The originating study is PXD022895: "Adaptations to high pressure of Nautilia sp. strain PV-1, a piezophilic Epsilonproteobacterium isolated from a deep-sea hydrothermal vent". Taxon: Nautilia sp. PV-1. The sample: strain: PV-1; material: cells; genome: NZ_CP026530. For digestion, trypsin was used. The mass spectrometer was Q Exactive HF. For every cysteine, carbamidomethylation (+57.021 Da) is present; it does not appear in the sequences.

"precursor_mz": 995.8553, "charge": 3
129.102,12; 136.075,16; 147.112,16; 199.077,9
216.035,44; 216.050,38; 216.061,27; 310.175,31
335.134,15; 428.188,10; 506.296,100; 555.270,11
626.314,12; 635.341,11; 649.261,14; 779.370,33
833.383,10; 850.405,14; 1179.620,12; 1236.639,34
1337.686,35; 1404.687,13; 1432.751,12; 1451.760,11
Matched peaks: {"147.11": "y1 +K", "310.18": "y2 +Y", "506.30": "y4 +PV", "635.34": "y5 +E", "1179.62": "y10", "1236.64": "y11 +G", "1337.69": "y12 +T", "335.13": "b3 +NGY", "779.37": "b7", "850.41": "b8 +A", "129.10": "y1-H2O", "1432.75": "y13-H2O", "649.26": "b6-NH3", "833.38": "b8-NH3", "1404.69": "b14-H2O", "136.08": "Y immonium"}
Best candidate: NGYLM(ox)AIAPTSSISILTGTTQTIEPVYK (90%)
Elemental formula: C133H217N31O44S | Theoretical neutral mass: 2984.5416 Da | Precursor mass error: +0.8 ppm | Share of listed intensity explained: 70% | Backbone bonds with an ion: 10 of 27 | Source protein: Ribonucleoside-diphosphate reductase (NAMH_0403, B9L868) | Neutral mass: 2984.544 Da | Order not shown by the fragments: N1-Y3, L4-I7, P9-L16, T19-I23, P25-V26